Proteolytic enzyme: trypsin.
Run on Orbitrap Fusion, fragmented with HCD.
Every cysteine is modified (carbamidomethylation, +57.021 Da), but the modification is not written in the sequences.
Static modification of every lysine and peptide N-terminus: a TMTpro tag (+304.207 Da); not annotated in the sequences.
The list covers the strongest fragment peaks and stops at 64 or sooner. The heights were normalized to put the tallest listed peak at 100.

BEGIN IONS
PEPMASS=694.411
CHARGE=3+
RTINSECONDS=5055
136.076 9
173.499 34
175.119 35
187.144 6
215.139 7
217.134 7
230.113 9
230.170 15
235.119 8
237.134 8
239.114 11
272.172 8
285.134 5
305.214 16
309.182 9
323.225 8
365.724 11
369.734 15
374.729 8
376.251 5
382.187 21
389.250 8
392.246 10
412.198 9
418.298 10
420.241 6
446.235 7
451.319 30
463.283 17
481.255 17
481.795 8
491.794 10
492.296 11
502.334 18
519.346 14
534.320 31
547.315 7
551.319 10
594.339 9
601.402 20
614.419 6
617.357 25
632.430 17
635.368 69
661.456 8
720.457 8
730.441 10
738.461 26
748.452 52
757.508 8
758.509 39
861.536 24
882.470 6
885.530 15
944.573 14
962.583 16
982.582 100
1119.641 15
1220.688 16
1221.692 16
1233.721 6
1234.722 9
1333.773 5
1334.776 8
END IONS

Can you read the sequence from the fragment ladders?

At charge 3+, a precursor m/z of 694.411 gives a neutral mass of 2080.211 Da.

y series, reading in from the C-terminus, initial value water plus a proton (19.018):
y1 175.119: +156.101 = R
y3 389.250: +214.131 = a gap that could be L/I + T
y4 502.334: +113.084 = L/I
y5 601.402: +99.068 = V
y6 738.461: +137.059 = H
y7 885.530: +147.069 = F
y8 982.582: +97.052 = P
y9 1119.641: +137.059 = H
y10 1220.688: +101.047 = T
y11 1333.773: +113.085 = L/I
Intact peptide (MH+) less the final y ion: 747.45 = a gap, not read here

b ladder (N-terminus first), start = proton (1.007):
b1 392.246: +391.239 = S with the terminal +304.21
b2 463.283: +71.037 = A
b3 534.320: +71.037 = A
b4 635.368: +101.048 = T
b5 748.452: +113.084 = L/I
b6 861.536: +113.084 = L/I
b7 962.583: +101.047 = T

The steps fix SAATLLTHPFHVL[gap 214.131]R, where a mass stands for residues that they leave open. Leu and Ile weigh the same, so both are written L.

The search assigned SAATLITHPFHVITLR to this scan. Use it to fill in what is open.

214.131: TL, 214.132 by calculation
Calculated mass 2080.212 Da; observed 2080.211 Da.

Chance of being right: 99%
Fragment annotation: 175.119 (y1), 187.144 (int TL-28), 215.139 (int TL), 235.119 (int HP), 237.134 (int HV), 239.114 (int TH), 285.134 (int FH), 305.214 (whole tag), 369.734 (y6^2), 382.187 (int HPF), 389.250 (y3), 392.246 (b1), 463.283 (b2), 481.255 (int PFHV), 491.794 (y8^2), 492.296 (y8^2 M+1), 502.334 (y4), 534.320 (b3), 551.319 (y9-18^2), 594.339 (int PFHVI), 601.402 (y5), 617.357 (b4-18), 635.368 (b4), 720.457 (y6-18), 730.441 (b5-18), 738.461 (y6), 748.452 (b5), 861.536 (b6), 885.530 (y7), 944.573 (b7-18), 962.583 (b7), 982.582 (y8), 1119.641 (y9), 1220.688 (y10), 1221.692 (y10 M+1), 1333.773 (y11), 1334.776 (y11 M+1)